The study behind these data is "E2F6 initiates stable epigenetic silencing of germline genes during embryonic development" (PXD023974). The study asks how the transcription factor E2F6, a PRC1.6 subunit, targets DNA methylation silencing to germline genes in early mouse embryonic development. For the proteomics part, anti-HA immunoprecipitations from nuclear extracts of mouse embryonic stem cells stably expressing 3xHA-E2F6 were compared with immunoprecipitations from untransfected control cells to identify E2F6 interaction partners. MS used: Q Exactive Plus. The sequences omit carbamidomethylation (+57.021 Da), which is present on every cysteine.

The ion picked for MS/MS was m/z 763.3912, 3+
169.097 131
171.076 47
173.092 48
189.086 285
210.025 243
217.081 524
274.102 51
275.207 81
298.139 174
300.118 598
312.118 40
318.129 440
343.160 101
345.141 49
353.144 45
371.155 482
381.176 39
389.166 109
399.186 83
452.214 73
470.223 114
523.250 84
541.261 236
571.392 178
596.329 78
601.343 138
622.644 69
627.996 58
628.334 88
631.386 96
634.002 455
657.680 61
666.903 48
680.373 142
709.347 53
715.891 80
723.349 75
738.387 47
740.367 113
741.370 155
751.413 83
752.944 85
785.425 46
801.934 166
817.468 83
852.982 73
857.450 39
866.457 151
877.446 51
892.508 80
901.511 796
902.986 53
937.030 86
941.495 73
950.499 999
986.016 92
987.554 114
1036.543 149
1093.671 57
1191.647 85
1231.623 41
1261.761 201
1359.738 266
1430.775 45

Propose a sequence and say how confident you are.
SETAPAETAAPAPVEKS[+79.9663]PAKKK
Estimated confidence: very high, 99%

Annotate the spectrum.
169.097 int(AP), 173.092 int(TA), 189.086 a2+, 217.081 b2+, 275.207 y2+, 298.139 int(PAE), 300.118 b3-H2O+, 318.129 b3+, 371.155 b4-H2O+, 389.166 b4+, 399.186 int(ETAP), 470.223 int(PAETA), 541.261 int(PAETAA), 571.392 y5+, 596.329 y10++, 631.386 y12-H3PO4++, 657.680 y19+++, 666.903 y13-H3PO4++, 680.373 y12++, 715.891 y13++, 738.387 y6+, 751.413 y14++, 752.944 y15-H3PO4++, 801.934 y15++, 817.468 y16-H3PO4++, 852.982 y17-H3PO4++, 857.450 y16-H2O++, 901.511 y18-H3PO4++, 937.030 y19-H3PO4++, 941.495 y18-H2O++, 950.499 y18++, 986.016 y19++, 987.554 y20-H3PO4++, 1036.543 y20++, 1093.671 y10-H3PO4+, 1191.647 y10+, 1261.761 y12-H3PO4+, 1359.738 y12+, 1430.775 y13+